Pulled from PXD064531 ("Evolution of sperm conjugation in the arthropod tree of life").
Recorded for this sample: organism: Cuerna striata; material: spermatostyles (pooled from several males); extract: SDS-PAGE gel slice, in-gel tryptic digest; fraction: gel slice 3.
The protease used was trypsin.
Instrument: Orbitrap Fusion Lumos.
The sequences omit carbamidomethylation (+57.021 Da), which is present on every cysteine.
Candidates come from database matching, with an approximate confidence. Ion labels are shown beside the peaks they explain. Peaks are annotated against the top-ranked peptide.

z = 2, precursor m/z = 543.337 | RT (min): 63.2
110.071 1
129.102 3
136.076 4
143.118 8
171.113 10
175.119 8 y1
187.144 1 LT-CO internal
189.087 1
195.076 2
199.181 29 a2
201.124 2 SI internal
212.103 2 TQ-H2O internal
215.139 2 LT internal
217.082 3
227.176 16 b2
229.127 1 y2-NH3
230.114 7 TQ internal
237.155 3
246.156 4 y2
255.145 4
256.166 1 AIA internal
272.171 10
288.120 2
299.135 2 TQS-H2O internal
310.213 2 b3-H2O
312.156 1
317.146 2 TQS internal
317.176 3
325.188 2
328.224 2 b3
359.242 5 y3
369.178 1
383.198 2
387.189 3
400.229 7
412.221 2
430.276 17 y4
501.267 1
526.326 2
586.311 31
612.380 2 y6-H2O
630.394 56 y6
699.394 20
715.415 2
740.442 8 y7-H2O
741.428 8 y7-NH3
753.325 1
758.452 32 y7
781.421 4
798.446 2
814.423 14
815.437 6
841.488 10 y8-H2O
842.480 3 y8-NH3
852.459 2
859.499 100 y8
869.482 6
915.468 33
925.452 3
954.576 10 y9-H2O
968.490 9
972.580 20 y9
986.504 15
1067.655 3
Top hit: ILTQSIAIAR (0.99)
Modifications: none; Formula: C48H88N14O14; Cleavages seen: 8 of 9; Residues the ladder does not order: S5-I6
Likely interfering peptide: VATDIWQPR/2 at m/z 543.29, with b2 171.113, y2 272.171, b4 387.189, y3 400.229, y4 586.311, y5 699.394, y6 814.423, y7 915.468, y8 986.504